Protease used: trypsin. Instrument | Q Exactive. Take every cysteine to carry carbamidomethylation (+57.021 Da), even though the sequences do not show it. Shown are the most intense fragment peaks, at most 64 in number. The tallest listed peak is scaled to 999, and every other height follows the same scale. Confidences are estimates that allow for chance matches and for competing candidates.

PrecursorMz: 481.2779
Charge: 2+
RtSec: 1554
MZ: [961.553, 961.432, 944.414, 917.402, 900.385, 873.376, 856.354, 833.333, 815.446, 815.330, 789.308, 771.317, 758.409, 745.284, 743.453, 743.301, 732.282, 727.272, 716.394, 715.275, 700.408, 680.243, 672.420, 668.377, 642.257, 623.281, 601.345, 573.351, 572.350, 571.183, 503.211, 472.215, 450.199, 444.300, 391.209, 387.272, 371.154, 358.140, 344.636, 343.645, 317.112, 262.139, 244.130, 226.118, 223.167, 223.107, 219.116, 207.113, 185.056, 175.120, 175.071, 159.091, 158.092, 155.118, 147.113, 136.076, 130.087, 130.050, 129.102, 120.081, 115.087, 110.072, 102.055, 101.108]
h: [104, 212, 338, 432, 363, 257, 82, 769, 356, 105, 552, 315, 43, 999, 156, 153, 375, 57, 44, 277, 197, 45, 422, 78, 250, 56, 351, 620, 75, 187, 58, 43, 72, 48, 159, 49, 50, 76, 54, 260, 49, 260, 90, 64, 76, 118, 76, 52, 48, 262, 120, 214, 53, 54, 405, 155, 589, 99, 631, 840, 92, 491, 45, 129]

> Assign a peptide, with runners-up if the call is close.
FSRPLVDK [probable]

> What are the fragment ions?
- 101.108: immonium K
- 120.081: immonium F
- 129.102: y1-H2O+
- 130.087: y1-NH3+
- 147.113: y1+
- 207.113: a2+
- 244.130: y2-H2O+
- 262.139: y2+
- 391.209: b3+
- 573.351: a5+
- 601.345: b5+
- 672.420: a6+
- 700.408: b6+
- 815.446: b7+

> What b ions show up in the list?
b3, b5, b6 and b7.

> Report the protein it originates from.
Putative peptidase (ygeY, A0A0B7GUD4, Treponema phagedenis), residues 375 to 382.

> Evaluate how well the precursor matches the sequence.
Calc. m/z 481.2769, error +2.1 ppm.